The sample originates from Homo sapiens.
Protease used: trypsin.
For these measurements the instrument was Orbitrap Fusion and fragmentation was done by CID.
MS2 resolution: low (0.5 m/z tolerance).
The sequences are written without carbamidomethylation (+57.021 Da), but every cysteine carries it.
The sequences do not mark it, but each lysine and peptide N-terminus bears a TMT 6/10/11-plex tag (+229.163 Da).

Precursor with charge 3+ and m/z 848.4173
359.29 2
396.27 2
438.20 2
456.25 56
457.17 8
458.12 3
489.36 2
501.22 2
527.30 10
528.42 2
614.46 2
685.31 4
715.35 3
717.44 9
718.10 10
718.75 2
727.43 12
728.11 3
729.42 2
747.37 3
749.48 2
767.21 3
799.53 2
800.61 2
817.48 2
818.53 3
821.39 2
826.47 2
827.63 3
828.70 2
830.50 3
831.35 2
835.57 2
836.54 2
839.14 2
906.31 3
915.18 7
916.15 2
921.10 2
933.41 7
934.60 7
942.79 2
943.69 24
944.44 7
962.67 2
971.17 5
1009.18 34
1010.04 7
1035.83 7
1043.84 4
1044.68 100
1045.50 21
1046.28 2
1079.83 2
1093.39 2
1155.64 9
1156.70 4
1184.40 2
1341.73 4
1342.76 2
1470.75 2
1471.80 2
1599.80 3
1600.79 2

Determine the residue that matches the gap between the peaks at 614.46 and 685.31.
The interval measures 70.85 and matches alanine (A), residue mass 71.04.

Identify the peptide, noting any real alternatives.
EAALANQEVWEETQGMAPPSR [0.99]

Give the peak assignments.
456.25: y4+
457.17: y4+ 13C
527.30: y5+
528.42: y5+ 13C
614.46: b4+
685.31: b5+
715.35: y7+
799.53: b6+
826.47: y8-NH3+
915.18: b14++
943.69: b15++
944.44: y9+
1009.18: b16++
1044.68: b17++
1155.64: b9+
1156.70: b9+ 13C
1341.73: b10+
1342.76: b10+ 13C
1470.75: b11+
1471.80: b11+ 13C
1599.80: b12+
1600.79: b12+ 13C

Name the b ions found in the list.
b4, b5, b6, b9, b10, b11, b12, b14, b15, b16 and b17.

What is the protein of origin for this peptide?
HAUS augmin-like complex subunit 8 (HAUS8, Q9BT25), residues 325 to 345.

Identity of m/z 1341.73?
m/z 1341.73: b10+, the first 10 residues (EAALANQEVW), charge 1+.